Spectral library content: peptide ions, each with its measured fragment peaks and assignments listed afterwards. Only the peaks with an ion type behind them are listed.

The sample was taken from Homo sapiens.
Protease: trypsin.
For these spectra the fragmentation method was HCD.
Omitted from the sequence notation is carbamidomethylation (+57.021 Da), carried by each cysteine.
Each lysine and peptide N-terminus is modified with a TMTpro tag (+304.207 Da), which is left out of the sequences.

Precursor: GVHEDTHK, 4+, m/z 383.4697
110.071=100 H immonium
239.114=5 int(TH)
267.110=3 int(HE)
294.695=8 y2++
299.687=9 b3++
305.217=10 tag ion
362.238=15 b1+
364.208=5 b4++
421.721=16 b5++
433.310=8 a2+
451.323=18 y1+
461.305=21 b2+
467.248=4 y5++
535.779=3 y6++
Confidence: very strong, 99%

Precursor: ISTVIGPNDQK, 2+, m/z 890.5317
305.216=51 tag ion
384.150=8 int(GPND)
390.305=37 a1+
418.300=73 b1+
451.321=54 y1+
505.331=23 b2+
562.355=15 y2-NH3+
578.383=9 a3+
579.380=47 y2+
588.366=18 b3-H2O+
606.379=59 b3+
677.456=16 a4+
687.437=23 b4-H2O+
694.409=19 y3+
705.447=90 b4+
790.539=7 a5+
818.530=61 b5+
875.549=25 b6+
905.502=46 y5+
962.522=100 y6+
1075.606=38 y7+
1174.676=8 y8+
1201.680=17 b9+
1362.755=20 y10+
Confidence: strong, 90%

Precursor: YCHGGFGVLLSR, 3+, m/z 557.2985
110.071=100 H immonium
112.087=2 R-NH3 immonium
120.081=5 F immonium
136.075=4 Y immonium
158.092=4 y1-NH3+
167.093=1 int(HG-CO)
175.119=13 y1+
195.087=4 int(HG)
205.097=1 int(GF)
245.124=6 y2-NH3+
262.118=2 int(GGF)
262.150=4 y2+
270.102=3 int(CH-CO)
270.181=3 int(GVL)
298.096=3 int(CH)
304.165=2 int(FGV)
305.215=3 tag ion
319.140=3 int(GGFG)
358.208=4 y3-NH3+
361.187=2 int(GFGV)
375.234=5 y3+
383.188=11 b3++
411.699=15 b4++
440.209=15 b5++
440.283=6 a1+
468.279=26 b1+
471.291=2 y4-NH3+
488.318=10 y4+
513.743=3 b6++
521.792=5 y10++
542.254=12 b7++
587.387=4 y5+
591.788=4 b8++
600.314=15 a2+
601.808=2 y11++
628.309=43 b2+
644.408=20 y6+
791.475=10 y7+
848.496=24 y8+
887.508=3 y9-H2O+
888.500=2 y9-NH3+
905.518=58 y9+
1042.576=9 y10+
1202.607=5 y11+
Confidence: very strong, 99%